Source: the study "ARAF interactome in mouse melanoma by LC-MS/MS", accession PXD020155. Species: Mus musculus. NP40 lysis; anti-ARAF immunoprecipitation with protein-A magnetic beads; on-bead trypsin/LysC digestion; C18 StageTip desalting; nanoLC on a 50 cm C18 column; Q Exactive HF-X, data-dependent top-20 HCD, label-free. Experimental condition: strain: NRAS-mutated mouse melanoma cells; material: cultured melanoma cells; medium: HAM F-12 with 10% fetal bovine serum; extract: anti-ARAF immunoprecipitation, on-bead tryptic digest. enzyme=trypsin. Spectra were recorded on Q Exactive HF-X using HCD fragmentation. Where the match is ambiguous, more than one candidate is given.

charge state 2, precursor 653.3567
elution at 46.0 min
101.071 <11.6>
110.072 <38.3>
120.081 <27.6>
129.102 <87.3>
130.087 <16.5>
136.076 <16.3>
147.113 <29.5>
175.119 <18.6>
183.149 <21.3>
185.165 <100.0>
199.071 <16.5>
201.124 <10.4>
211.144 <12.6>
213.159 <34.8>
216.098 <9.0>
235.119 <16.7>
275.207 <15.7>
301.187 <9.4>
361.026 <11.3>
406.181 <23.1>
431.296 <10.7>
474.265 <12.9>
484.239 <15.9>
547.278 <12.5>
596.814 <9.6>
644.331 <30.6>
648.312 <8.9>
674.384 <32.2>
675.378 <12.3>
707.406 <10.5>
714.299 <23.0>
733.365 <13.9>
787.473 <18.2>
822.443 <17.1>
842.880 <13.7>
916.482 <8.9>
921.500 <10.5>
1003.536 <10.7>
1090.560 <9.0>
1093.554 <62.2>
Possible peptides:
1. LVGDVDFEGVKK (prob. 0.99)
Modified residues: none | Molecular formula: C59H96N14O19 | Monoisotopic mass: 1304.6976 Da | Precursor mass error: +0.9 ppm | Explained intensity: 51% | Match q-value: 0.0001 | Source protein: Bifunctional methylenetetrahydrofolate dehydrogenase/cyclohydrolase, mitochondrial (Mthfd2, P18155) | Protein's organism: Mus musculus | Neutral mass: 1304.699 Da
Peak assignments: y1+ (147.113), y2+ (275.207), y4+ (431.296), y6+ (707.406), y7+ (822.443), y8+ (921.500), y10+ (1093.554), y10++ (547.278), y11++ (596.814), b2+ (213.159), y1-H2O+ (129.102), y1-NH3+ (130.087), a2+ (185.165), imm(F) (120.081)